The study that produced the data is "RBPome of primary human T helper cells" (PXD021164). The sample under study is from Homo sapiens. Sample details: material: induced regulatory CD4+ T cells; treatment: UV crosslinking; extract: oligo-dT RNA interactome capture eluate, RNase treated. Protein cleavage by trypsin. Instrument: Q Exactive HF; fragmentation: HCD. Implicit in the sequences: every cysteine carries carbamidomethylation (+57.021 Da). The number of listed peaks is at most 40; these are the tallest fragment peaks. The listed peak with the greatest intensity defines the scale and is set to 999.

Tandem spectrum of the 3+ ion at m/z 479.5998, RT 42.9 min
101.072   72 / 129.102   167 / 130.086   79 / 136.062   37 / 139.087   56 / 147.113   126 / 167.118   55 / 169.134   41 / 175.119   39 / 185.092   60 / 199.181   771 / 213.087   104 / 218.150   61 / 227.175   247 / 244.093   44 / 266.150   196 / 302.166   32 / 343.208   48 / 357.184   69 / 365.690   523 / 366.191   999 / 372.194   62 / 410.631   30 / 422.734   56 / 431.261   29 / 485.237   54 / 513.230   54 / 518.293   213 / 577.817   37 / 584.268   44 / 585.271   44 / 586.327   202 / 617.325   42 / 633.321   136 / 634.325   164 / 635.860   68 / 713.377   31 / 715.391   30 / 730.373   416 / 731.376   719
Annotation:
- y1, 147.113
- y6, 617.325
- y11++, 586.327
- y12++, 635.860
- b3, 266.150
- y1-H2O, 129.102
- y1-NH3, 130.086
- y7-NH3, 713.377
- y11-NH3++, 577.817
- a2, 139.087
- Q immonium, 101.072
Best match: S(-h2o)PVSTRPLPSASQK
Assignment confidence: unlikely, 35%
Measured neutral mass: 1435.778 Da